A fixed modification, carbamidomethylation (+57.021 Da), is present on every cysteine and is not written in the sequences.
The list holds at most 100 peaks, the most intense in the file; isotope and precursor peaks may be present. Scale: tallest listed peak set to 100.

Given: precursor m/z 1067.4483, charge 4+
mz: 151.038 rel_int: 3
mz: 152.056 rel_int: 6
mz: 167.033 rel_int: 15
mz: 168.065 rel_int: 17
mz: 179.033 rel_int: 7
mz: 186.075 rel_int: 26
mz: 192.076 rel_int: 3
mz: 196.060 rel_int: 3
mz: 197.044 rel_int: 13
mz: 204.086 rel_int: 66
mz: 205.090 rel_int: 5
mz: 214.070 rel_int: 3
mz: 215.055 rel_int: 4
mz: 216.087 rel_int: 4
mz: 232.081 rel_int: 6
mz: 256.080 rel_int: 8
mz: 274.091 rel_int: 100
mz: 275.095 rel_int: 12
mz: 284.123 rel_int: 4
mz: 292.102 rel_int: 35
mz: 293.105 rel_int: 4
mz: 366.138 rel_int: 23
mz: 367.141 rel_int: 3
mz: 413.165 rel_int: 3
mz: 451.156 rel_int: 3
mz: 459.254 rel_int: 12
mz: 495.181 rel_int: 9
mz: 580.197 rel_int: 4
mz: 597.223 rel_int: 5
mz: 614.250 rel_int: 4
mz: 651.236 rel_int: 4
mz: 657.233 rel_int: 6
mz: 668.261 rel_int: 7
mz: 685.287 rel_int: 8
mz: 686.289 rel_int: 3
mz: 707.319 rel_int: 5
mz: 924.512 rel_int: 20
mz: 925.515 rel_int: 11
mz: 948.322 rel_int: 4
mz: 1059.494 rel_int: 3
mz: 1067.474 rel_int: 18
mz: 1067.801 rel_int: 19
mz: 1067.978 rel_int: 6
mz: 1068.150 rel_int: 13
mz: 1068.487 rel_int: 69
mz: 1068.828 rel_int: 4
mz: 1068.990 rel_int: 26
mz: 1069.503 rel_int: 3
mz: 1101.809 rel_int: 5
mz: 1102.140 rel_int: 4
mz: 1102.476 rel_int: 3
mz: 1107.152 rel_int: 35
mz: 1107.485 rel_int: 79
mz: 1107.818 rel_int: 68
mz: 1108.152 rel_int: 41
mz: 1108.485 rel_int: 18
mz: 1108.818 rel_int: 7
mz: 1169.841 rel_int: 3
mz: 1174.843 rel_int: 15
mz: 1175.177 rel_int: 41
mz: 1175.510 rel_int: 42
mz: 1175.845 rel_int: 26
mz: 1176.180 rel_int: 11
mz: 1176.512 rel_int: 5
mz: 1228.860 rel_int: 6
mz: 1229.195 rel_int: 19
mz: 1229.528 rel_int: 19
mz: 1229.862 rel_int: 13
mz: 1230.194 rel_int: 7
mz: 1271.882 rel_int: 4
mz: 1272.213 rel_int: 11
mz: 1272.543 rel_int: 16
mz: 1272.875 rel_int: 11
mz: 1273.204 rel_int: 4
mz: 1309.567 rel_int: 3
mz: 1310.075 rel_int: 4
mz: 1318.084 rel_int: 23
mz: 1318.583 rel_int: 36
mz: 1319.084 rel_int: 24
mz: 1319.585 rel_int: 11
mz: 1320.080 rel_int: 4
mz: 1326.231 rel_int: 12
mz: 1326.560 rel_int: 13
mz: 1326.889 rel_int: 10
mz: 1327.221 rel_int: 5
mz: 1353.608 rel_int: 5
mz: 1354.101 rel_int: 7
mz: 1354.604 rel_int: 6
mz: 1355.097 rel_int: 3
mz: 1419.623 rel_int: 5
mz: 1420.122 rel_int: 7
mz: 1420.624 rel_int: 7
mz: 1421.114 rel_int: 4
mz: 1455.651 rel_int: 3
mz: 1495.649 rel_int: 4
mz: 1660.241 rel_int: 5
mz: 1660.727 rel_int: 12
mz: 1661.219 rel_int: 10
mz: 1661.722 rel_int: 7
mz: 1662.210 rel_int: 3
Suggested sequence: none found
Measured neutral mass: 4265.764 Da

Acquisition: The proteins underwent trypsin digestion. Peptide fragmentation: HCD.